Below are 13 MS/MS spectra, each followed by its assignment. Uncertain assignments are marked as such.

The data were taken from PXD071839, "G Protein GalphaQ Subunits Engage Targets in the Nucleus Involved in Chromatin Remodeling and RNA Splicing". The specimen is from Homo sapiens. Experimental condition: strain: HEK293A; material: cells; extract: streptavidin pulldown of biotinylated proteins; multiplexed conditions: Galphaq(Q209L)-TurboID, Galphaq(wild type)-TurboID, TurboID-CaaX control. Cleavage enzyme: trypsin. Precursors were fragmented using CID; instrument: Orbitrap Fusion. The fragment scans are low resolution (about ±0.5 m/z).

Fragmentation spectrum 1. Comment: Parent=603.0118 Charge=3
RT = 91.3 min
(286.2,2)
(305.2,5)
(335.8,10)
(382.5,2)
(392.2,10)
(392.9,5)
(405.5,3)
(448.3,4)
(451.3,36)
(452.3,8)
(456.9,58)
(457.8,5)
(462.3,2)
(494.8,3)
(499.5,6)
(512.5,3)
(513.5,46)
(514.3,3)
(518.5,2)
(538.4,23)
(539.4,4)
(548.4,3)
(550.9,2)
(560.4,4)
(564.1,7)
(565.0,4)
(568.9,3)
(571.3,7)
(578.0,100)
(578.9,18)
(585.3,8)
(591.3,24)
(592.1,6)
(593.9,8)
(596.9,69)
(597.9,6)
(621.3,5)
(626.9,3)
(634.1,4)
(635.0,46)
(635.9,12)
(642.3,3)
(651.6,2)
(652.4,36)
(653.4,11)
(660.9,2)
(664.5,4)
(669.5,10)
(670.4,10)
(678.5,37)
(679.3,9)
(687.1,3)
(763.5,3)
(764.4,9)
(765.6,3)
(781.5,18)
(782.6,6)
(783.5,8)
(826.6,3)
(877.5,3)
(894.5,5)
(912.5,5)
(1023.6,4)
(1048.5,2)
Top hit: [TMTpro]-EHVLELENSK[TMTpro] via the M+1 peak
Confidence: 0.90
Mods: a TMTpro tag on the N-terminus and a TMTpro tag on K10; Calculated mass: 1805.0180 Da; Share of listed intensity explained: 75%; Backbone bonds with an ion: 9 of 9; Source protein: A-kinase anchor protein 1, mitochondrial (AKAP1, Q92667); Protein positions: 223-232; Residues whose order the peaks leave open: none
What each peak is:
- b7^2+, 578.0
- precursor-H2O^3+, 596.9
- b5^2+, 456.9
- b6^2+, 513.5
- b8^2+, 635.0
- b9^2+, 678.5
- y1, 451.3
- y3, 652.4
- y2, 538.4
- y4, 781.5
- y3 M+1, 653.4
- b3^2+, 335.8
- b3, 670.4
- b4^2+, 392.2
- b9-H2O^2+, 669.5
- y4-NH3, 764.4
- b4, 783.5
- y1 M+1, 452.3
- b2, 571.3
- y4 M+1, 782.6
- b5, 912.5
- y2 M+1, 539.4
- y6, 1023.6
- y4-H2O, 763.5
- y6^2+, 512.5
- y9^2+, 687.1

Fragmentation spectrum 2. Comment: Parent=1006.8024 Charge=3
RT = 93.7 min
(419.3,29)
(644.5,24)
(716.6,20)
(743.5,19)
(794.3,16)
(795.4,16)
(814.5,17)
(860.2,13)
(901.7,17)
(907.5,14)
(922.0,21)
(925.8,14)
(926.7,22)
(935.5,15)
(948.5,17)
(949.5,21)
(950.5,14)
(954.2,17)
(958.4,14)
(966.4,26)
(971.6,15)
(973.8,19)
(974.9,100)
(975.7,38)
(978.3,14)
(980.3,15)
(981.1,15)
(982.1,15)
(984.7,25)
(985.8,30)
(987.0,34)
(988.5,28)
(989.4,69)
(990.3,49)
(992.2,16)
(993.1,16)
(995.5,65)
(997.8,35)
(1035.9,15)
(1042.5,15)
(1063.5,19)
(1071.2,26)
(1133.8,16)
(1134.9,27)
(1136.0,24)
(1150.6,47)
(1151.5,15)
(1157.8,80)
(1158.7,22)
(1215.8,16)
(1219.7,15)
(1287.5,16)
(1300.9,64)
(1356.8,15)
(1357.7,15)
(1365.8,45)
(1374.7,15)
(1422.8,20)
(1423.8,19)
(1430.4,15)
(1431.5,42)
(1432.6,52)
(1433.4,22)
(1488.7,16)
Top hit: [TMTpro]-NPQVASTWNEVNSHSN[Deamidated]AQC[Carbamidomethyl]VSNNR
Confidence: 0.50
Also possible: [TMTpro]-NPQVASTWNEVNSHSNAQC[Carbamidomethyl]VSN[Deamidated]NR (confidence 0.30); [TMTpro]-NPQVASTWNEVNSHSNAQC[Carbamidomethyl]VSNN[Deamidated]R (confidence 0.10); [TMTpro]-NPQVASTWNEVNSHSNAQ[Deamidated]C[Carbamidomethyl]VSNNR (confidence 0.05)
The site of the modification is ambiguous.
Source protein: Pericentriolar material 1 protein (PCM1, Q15154); Protein positions: 550-573
What each peak is for the first candidate:
- y23^2+, 1300.9
- y10, 1150.6
- b22^2+, 1365.8
- b1, 419.3
- b7-H2O, 984.7
- b3 or y11^2+, 644.5
- b23^2+, 1422.8
- y9, 1063.5
- b4, 743.5
- b5, 814.5
- y8, 948.5
- b6, 901.7
- b19^2+, 1215.8
- y11, 1287.5
- y13, 1488.7
- y14^2+, 794.3
- y10 M+1, 1151.5
- y12, 1374.7

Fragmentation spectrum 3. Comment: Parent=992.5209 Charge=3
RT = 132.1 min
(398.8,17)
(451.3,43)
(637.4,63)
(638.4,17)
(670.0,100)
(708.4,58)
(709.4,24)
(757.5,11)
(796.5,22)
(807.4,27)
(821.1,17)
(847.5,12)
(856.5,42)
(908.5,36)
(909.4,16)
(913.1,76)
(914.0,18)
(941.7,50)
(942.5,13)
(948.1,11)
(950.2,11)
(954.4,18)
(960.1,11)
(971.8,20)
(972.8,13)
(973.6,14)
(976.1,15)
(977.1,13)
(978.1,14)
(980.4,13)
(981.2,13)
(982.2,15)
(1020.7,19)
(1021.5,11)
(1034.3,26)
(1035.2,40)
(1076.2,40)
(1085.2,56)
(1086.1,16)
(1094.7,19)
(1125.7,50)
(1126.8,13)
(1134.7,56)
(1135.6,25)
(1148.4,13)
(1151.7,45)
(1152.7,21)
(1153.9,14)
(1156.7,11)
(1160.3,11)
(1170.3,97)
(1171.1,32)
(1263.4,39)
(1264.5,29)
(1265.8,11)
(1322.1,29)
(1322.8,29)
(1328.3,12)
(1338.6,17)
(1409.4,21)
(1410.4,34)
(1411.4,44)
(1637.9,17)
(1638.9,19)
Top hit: [TMTpro]-GRYDSAPATDGSGTALGWTVAWK[TMTpro]
Confidence: 0.99
Mods: a TMTpro tag on the N-terminus and a TMTpro tag on K23; Calculated mass: 2974.5434 Da; Share of listed intensity explained: 66%; Backbone bonds with an ion: 13 of 22; Source protein: Streptavidin (P22629); Protein positions: 82-104; Residues whose order the peaks leave open: G1-Y3, S5-A6, P7-D10, G11-T14
What each peak is:
- b10^2+, 670.0
- b21^2+, 1170.3
- b16^2+, 913.1
- y2, 637.4
- y3, 708.4
- b19^2+, 1085.2
- b20^2+, 1134.7
- b20-H2O^2+, 1125.7
- b17^2+, 941.7
- y7, 1151.7
- y1, 451.3
- b15^2+, 856.5
- b19-H2O^2+, 1076.2
- b22^2+, 1263.4
- y5, 908.5
- y4, 807.4
- b18^2+, 1034.3
- y3 M+1, 709.4
- b4, 796.5
- y7 M+1, 1152.7
- y6, 1094.7
- y13 M+1, 1638.9
- b6, 954.4
- b10, 1338.6
- y13, 1637.9
- b4^2+, 398.8
- y2 M+1, 638.4
- b14^2+, 821.1
- y5 M+1, 909.4
- y20^2+, 1148.4
- b15-H2O^2+, 847.5

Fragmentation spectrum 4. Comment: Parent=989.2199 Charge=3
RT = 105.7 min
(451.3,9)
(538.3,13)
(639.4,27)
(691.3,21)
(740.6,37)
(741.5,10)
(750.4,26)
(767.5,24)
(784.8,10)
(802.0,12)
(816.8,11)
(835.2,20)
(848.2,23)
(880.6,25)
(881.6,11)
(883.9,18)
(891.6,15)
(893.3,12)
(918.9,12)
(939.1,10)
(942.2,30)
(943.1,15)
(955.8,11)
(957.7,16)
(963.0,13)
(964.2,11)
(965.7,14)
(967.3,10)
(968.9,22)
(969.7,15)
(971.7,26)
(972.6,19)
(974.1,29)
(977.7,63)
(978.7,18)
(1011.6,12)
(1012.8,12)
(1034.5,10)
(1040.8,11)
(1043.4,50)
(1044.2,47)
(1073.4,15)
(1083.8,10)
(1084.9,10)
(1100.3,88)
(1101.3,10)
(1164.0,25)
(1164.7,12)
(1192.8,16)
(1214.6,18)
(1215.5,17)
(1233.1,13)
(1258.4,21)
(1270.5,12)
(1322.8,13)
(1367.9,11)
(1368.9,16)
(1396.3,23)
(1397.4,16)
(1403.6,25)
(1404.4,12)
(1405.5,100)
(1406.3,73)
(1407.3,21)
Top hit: [TMTpro]-SAELN[Deamidated]K[TMTpro]EVSTNTAMIQTSK[TMTpro]
Confidence: 0.80
Also possible: [TMTpro]-SAELNK[TMTpro]EVSTN[Deamidated]TAMIQTSK[TMTpro] (confidence 0.05); something else (confidence 0.15)
The site of the modification is ambiguous.
Source protein: Keratin, type I cytoskeletal 13 (KRT13, P13646); Protein positions: 300-318
What each peak is for the first candidate:
- b15^2+, 1100.3
- b13^2+, 977.7
- b14^2+, 1043.4
- y3, 639.4
- y4-NH3, 750.4
- y5, 880.6
- b16^2+, 1164.0
- y4, 767.5
- b18^2+, 1258.4
- b17^2+, 1214.6
- y2, 538.3
- y6, 1011.6
- y5 M+1, 881.6
- y1, 451.3

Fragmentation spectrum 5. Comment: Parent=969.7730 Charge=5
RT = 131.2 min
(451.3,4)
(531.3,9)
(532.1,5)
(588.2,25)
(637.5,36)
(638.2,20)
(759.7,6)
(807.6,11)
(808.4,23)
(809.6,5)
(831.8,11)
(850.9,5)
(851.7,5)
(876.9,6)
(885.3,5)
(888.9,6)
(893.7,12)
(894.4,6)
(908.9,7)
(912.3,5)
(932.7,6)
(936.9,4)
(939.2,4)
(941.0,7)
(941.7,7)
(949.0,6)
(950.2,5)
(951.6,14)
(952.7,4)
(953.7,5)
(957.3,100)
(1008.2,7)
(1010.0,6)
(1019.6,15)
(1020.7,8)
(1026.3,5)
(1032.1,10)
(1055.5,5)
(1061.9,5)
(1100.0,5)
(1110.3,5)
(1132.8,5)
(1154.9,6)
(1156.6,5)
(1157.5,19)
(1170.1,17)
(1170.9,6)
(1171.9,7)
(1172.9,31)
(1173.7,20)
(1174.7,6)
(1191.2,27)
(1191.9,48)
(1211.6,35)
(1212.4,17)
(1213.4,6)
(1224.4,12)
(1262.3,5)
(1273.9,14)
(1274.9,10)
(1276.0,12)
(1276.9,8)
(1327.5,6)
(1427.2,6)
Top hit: [TMTpro]-K[TMTpro]QPVIVPM[Oxidation]YAAGLGMLEPTK[TMTpro]EPLK[TMTpro]PLSAAEK[TMTpro] via the M+1 peak
Confidence: 0.60
Also possible: [TMTpro]-K[TMTpro]QPVIVPMYAAGLGM[Oxidation]LEPTK[TMTpro]EPLK[TMTpro]PLSAAEK[TMTpro] via the M+1 peak (confidence 0.30)
The site of the modification is ambiguous.
Source protein: Aftiphilin (AFTPH, Q6ULP2); Protein positions: 745-775
What each peak is for the first candidate:
- b6^2+, 637.5
- y25^3+, 1191.2
- b5^2+, 588.2
- y7, 1019.6
- y18^3+, 951.6
- b6, 1273.9
- y26^3+, 1224.4
- y15^2+ or b24^3+, 1276.0
- y10^2+, 831.8
- b6 M+1, 1274.9
- b4^2+, 531.3
- y7 M+1, 1020.7
- y1, 451.3

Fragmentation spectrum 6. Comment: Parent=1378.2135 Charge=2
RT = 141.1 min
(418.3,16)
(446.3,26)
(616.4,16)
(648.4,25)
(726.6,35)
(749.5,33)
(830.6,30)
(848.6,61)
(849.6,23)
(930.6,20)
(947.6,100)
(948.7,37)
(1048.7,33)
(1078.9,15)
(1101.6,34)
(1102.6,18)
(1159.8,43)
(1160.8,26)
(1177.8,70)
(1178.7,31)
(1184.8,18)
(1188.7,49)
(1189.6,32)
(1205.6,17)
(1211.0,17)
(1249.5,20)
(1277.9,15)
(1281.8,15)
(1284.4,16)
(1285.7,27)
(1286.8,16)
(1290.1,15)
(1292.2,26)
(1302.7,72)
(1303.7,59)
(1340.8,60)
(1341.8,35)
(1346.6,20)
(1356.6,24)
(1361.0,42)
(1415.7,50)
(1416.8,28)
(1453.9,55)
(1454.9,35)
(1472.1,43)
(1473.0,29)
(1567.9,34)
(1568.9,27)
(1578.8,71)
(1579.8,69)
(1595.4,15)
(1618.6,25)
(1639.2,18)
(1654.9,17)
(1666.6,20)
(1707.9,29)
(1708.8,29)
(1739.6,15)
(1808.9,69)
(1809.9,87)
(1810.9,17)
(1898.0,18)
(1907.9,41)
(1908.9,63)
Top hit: [TMTpro]-LTETVVTEYLNSGNANEAVN[Deamidated]GVR
Confidence: 0.80
Also possible: something else (confidence 0.20)
What each peak is:
- b6, 947.6
- y17 M+1, 1809.9
- y13, 1302.7
- y15, 1578.8
- b8, 1177.8
- y17, 1808.9
- y15 M+1, 1579.8
- b5, 848.6
- b9, 1340.8
- y13 M+1, 1303.7
- b10, 1453.9
- y14, 1415.7
- y12, 1188.7
- b8-H2O, 1159.8
- y18, 1907.9
- b6 M+1, 948.7
- b9 M+1, 1341.8
- b10 M+1, 1454.9
- y11, 1101.6
- b11, 1567.9
- b4, 749.5
- b7, 1048.7
- y12 M+1, 1189.6
- b8 M+1, 1178.7
- b5-H2O, 830.6
- y16, 1707.9
- y16 M+1, 1708.8
- y14 M+1, 1416.8
- b11 M+1, 1568.9
- y13-NH3, 1285.7
- b8-H2O M+1, 1160.8
- y4, 446.3
- b3, 648.4
- b5 M+1, 849.6
- y9, 930.6
- y11 M+1, 1102.6
- b12, 1654.9
- y13-NH3 M+1, 1286.8
- y6, 616.4
- b1, 418.3

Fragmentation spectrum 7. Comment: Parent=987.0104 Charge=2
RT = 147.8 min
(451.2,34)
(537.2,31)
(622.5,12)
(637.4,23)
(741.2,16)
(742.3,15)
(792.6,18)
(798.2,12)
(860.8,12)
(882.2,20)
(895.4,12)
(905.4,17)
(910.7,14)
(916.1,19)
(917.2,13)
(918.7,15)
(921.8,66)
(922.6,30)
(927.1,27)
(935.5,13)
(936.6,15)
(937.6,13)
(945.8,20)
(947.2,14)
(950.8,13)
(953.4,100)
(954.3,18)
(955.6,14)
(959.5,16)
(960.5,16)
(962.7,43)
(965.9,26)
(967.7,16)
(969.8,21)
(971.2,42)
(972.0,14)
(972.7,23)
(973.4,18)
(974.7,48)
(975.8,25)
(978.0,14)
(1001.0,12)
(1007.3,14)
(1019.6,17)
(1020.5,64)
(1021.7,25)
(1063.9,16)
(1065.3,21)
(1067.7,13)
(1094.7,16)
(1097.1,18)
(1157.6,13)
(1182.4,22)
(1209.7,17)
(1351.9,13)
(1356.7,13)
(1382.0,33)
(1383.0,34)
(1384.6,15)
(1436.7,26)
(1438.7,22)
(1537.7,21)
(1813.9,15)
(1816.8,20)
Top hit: [TMTpro]-MVSAVLN[Deamidated]GMLDQSFR
Confidence: 0.98
Mods: a TMTpro tag on the N-terminus and deamidation on N7; Calculated mass: 1972.0083 Da; Share of listed intensity explained: 26%; Backbone bonds with an ion: 7 of 14; Source protein: DNA-dependent protein kinase catalytic subunit (PRKDC, P78527); Protein positions: 1592-1606; Residues whose order the peaks leave open: A4-V5, G8-D11, Q12-R15
What each peak is:
- y8, 953.4
- b7, 1020.5
- y4, 537.2
- b11, 1436.7
- b7 M+1, 1021.7
- y13, 1438.7
- y14, 1537.7
- b5, 792.6
- y8 M+1, 954.3
- b6, 905.4
- precursor-H2O^2+, 978.0
- b3, 622.5

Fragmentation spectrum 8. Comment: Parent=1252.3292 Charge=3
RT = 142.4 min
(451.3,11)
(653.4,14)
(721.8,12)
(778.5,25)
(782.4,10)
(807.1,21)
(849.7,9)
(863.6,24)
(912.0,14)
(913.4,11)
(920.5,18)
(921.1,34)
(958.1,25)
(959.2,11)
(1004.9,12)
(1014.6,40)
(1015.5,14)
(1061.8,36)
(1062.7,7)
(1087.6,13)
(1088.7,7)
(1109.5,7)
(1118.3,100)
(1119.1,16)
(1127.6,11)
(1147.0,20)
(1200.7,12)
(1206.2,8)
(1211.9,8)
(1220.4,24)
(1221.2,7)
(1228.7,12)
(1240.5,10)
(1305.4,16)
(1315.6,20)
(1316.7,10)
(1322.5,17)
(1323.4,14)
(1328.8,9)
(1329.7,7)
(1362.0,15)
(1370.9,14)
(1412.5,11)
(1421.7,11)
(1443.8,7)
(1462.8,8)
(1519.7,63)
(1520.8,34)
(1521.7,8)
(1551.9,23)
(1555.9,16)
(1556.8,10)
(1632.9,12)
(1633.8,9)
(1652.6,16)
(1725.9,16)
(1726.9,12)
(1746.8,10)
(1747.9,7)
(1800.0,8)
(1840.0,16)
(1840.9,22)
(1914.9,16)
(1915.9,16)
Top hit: [TMTpro]-FQEHLQLQNLGIN[Deamidated]PANIGFSTLTMESDK[TMTpro]
Confidence: 0.65
Also possible: [TMTpro]-FQEHLQLQNLGINPAN[Deamidated]IGFSTLTMESDK[TMTpro] (confidence 0.15); [TMTpro]-FQEHLQLQNLGINPANIGFSTLTMESDK[TMTpro] via the M+1 peak (confidence 0.05)
Source protein: Clathrin heavy chain 1 (CLTC, Q00610); Protein positions: 9-36
What each peak is for the first candidate:
- b17^2+, 1118.3
- y11, 1519.7
- y6, 1014.6
- b16^2+, 1061.8
- b13^2+, 921.1
- y11 M+1, 1520.8
- b10^2+, 778.5
- y15^2+, 958.1
- b12^2+, 863.6
- b25^2+, 1551.9
- b13, 1840.9
- b11^2+, 807.1
- b18^2+, 1147.0
- y9, 1315.6
- y27^2+ or b27^2+, 1652.6
- b10, 1555.9
- y15, 1914.9
- y15 M+1, 1915.9
- b12, 1725.9
- y3, 653.4
- b6, 1087.6
- b15^2+, 1004.9
- b12 M+1, 1726.9
- y12, 1632.9
- y8, 1228.7
- b7, 1200.7
- b9^2+, 721.8
- y5, 913.4
- y1, 451.3
- y7, 1127.6
- b23^2+, 1421.7
- b10 M+1, 1556.8
- y9 M+1, 1316.7
- y13, 1746.8
- y4, 782.4
- b8, 1328.8
- y12 M+1, 1633.8
- y10, 1462.8
- y13 M+1, 1747.9
- b8 M+1, 1329.7
- b6 M+1, 1088.7

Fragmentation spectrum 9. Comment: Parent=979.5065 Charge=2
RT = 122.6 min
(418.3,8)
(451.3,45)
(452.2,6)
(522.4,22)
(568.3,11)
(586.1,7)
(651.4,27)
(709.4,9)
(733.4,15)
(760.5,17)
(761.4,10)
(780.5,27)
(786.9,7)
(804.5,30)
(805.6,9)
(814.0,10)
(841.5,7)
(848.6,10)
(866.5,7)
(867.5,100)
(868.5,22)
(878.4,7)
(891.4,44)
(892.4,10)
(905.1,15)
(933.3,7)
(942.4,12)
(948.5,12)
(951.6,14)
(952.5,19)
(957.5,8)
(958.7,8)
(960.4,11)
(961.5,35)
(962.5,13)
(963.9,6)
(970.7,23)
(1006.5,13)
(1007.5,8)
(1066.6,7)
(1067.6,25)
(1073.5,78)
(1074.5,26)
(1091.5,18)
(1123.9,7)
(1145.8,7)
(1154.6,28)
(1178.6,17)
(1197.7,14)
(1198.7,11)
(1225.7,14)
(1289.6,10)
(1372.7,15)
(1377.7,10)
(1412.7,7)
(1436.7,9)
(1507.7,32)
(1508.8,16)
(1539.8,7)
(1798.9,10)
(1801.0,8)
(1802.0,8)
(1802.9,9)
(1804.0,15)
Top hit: [TMTpro]-LQVDMDELEEK[TMTpro] via the M+1 peak
Confidence: 0.85
Also possible: something else (confidence 0.15)
Mods: a TMTpro tag on the N-terminus and a TMTpro tag on K11; Calculated mass: 1956.0371 Da; Share of listed intensity explained: 25%; Backbone bonds with an ion: 7 of 10; Source protein: TATA element modulatory factor (TMF1, P82094); Protein positions: 642-652; Residues whose order the peaks leave open: Q2-D4, E7-L8
What each peak is:
- y1, 451.3
- b5, 891.4
- y4-H2O, 804.5
- b4, 760.5
- y5, 951.6
- y7, 1197.7
- b6, 1006.5
- y7 M+1, 1198.7
- b9, 1377.7
- b5 M+1, 892.4
- b4 M+1, 761.4
- y4-H2O M+1, 805.6
- y3, 709.4
- b1, 418.3
- b6 M+1, 1007.5
- y10, 1539.8
- y6, 1066.6
- y1 M+1, 452.2

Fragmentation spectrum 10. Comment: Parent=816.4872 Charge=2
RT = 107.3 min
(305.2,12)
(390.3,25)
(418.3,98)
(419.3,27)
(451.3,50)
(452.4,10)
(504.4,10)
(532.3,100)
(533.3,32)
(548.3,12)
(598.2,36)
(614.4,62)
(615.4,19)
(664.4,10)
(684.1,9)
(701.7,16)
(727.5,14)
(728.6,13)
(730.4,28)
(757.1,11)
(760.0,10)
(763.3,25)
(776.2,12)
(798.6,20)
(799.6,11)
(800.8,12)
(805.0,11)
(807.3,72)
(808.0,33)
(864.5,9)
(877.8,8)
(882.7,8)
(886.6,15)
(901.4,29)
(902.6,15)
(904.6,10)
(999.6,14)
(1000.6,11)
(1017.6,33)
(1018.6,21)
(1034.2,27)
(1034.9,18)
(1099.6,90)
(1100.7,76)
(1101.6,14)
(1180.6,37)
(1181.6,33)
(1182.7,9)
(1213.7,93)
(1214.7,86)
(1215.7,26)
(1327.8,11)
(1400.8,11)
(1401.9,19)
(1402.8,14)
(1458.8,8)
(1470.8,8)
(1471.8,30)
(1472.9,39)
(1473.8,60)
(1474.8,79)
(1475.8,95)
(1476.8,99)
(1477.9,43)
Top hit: [TMTpro]-INPTSSLYK[TMTpro] via the M+1 peak
Confidence: 0.99
Mods: a TMTpro tag on the N-terminus and a TMTpro tag on K9; Calculated mass: 1629.9587 Da; Share of listed intensity explained: 56%; Backbone bonds with an ion: 6 of 8; Source protein: Centriole and centriolar satellite protein OFD1 (OFD1, O75665); Protein positions: 117-125; Residues whose order the peaks leave open: P3-T4
What each peak is:
- b2, 532.3
- b1, 418.3
- y8, 1213.7
- y7, 1099.6
- y8 M+1, 1214.7
- y7 M+1, 1100.7
- precursor-H2O^2+, 807.3
- y2, 614.4
- y1, 451.3
- b8, 1180.6
- b7, 1017.6
- b8 M+1, 1181.6
- b2 M+1, 533.3
- y5, 901.4
- b4, 730.4
- b1 M+1, 419.3
- a1, 390.3
- b7 M+1, 1018.6
- y2 M+1, 615.4
- y5 M+1, 902.6
- b6-H2O, 886.6
- y3, 727.5
- b7-H2O, 999.6
- b7-H2O M+1, 1000.6
- a2, 504.4
- b6, 904.6
- y1 M+1, 452.4

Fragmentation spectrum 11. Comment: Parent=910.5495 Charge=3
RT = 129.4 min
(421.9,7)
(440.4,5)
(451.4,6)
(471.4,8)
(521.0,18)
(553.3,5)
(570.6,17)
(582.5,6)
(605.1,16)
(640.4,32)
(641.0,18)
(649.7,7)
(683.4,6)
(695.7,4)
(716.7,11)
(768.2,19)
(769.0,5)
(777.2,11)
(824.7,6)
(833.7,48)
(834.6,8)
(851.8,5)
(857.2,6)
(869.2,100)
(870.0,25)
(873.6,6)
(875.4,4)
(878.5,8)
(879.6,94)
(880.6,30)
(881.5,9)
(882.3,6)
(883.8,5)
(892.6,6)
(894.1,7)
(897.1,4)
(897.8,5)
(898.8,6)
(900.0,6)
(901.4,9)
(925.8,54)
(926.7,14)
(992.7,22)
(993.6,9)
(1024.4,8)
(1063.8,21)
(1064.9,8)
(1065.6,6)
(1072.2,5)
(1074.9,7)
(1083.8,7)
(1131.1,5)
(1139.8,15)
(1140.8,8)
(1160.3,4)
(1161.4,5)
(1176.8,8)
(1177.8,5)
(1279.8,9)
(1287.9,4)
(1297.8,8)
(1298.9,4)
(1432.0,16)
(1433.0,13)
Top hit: [TMTpro]-TVTHVVVVSAPSAIALPVTMK[TMTpro] via the M+1 peak
Confidence: 0.99
Mods: a TMTpro tag on the N-terminus and a TMTpro tag on K21; Calculated mass: 2727.6218 Da; Share of listed intensity explained: 73%; Backbone bonds with an ion: 12 of 20; Source protein: ETS-related transcription factor Elf-2 (ELF2, Q15723); Protein positions: 564-584; Residues whose order the peaks leave open: T1-V5, S9-A10, P11-A13, P17-V18
What each peak is:
- b15^2+, 869.2
- y5, 879.6
- b16^2+, 925.8
- b14^2+, 833.7
- b10-H2O^2+, 640.4
- y5 M+1, 880.6
- y6, 992.7
- y7, 1063.8
- b13-H2O^2+, 768.2
- b7^2+, 521.0
- b8^2+, 570.6
- b9-H2O^2+, 605.1
- y11, 1432.0
- b8, 1139.8
- y11 M+1, 1433.0
- y11^2+, 716.7
- b13^2+, 777.2
- b10-H2O, 1279.8
- b8 M+1, 1140.8
- b6^2+, 471.4
- y7 M+1, 1064.9
- y8, 1176.8
- b10, 1297.8
- b10^2+, 649.7
- b5^2+, 421.9
- y2, 582.5
- y3, 683.4
- y1, 451.4
- y5^2+, 440.4
- y8 M+1, 1177.8
- b10 M+1, 1298.9

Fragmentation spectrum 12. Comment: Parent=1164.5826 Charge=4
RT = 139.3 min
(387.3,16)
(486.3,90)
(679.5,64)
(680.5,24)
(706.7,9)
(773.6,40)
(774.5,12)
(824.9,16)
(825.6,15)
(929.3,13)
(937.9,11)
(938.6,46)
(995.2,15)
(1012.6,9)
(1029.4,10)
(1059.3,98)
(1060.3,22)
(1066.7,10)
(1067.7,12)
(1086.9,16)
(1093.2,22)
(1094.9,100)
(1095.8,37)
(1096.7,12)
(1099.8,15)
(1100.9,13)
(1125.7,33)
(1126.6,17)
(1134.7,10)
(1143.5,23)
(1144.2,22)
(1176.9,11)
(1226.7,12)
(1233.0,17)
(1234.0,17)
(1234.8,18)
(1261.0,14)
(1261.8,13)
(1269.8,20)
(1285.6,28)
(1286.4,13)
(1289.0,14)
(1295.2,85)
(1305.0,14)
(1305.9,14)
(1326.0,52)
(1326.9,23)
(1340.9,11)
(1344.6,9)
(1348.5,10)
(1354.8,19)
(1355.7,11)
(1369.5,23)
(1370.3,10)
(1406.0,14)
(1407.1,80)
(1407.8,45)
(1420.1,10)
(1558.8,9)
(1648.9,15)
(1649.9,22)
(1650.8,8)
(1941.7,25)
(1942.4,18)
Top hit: [TMTpro]-AYSQEEITQGFEETGDTLYAPYSTHFQLQNQPPQK[TMTpro] via the M+1 peak
Confidence: 0.35
Also possible: [TMTpro]-AYSQEEITQGFEETGDTLYAPYSTHFQLQN[Deamidated]QPPQK[TMTpro] (confidence 0.15); [TMTpro]-AYSQEEITQGFEETGDTLYAPYSTHFQ[Deamidated]LQNQPPQK[TMTpro] (confidence 0.15); [TMTpro]-AYSQEEITQGFEETGDTLYAPYSTHFQLQNQ[Deamidated]PPQK[TMTpro] (confidence 0.10); something else (confidence 0.25)
What each peak is for the first candidate:
- y16^2+, 1094.9
- y15^2+, 1059.3
- y4, 773.6
- b7 or y7-H2O, 1125.7
- b31^2+, 1941.7
- y21^2+, 1369.5
- b20^2+, 1269.8
- b9, 1354.8
- y18^2+, 1233.0
- y4^2+, 387.3
- y13^2+, 929.3
- b8, 1226.7
- y4 M+1, 774.5
- y20^2+, 1340.9
- b9 M+1, 1355.7
- y22^2+, 1420.1
- b11, 1558.8
- b6, 1012.6

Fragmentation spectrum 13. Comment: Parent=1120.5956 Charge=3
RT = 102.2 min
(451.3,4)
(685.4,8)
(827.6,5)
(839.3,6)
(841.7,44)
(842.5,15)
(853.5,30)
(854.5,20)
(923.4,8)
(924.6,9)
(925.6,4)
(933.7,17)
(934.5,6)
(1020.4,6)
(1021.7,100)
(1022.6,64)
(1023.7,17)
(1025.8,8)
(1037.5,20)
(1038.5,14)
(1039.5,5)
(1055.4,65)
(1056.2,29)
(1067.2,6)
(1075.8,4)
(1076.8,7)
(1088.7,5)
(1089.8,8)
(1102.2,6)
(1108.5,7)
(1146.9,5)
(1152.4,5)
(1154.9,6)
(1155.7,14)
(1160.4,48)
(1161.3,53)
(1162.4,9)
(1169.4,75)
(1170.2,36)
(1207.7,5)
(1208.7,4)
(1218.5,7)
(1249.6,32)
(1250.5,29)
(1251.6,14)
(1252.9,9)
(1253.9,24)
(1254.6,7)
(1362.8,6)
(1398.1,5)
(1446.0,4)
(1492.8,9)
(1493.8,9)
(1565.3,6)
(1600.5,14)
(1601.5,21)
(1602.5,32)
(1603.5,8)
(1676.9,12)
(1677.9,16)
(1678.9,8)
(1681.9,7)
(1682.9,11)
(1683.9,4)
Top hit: [TMTpro]-C[Carbamidomethyl]VAC[Carbamidomethyl]QN[Deamidated]PDK[TMTpro]PSPSTSVPAPASFK[TMTpro] via the M+1 peak
Confidence: 0.80
Also possible: [TMTpro]-C[Carbamidomethyl]VAC[Carbamidomethyl]QNPDK[TMTpro]PSPSTSVPAPASFK[TMTpro] via the M+2 peak (confidence 0.10)
The 1 Da shift has two readings: isotope or deamidation.
Source protein: E3 SUMO-protein ligase RanBP2 (RANBP2, P49792); Protein positions: 1563-1585
What each peak is for the first candidate:
- y7, 1021.7
- b16^2+, 1169.4
- y15^2+, 1055.4
- y7 M+1, 1022.6
- y17^2+, 1161.3
- y5, 853.5
- b18^2+, 1253.9
- y5 M+1, 854.5
- y14 M+1, 1677.9
- y14, 1676.9
- b9, 1682.9
- y6, 924.6
- y12 M+1, 1493.8
- y12, 1492.8
- y3, 685.4
- b5, 923.4
- b14^2+, 1076.8
- y20^2+, 1362.8
- y14^2+, 839.3
- b6-H2O, 1020.4
- y17-H2O^2+, 1152.4
- y9, 1207.7
- y9 M+1, 1208.7
- y6 M+1, 925.6
- b9 M+1, 1683.9
- y1, 451.3
- b22-H2O^2+, 1446.0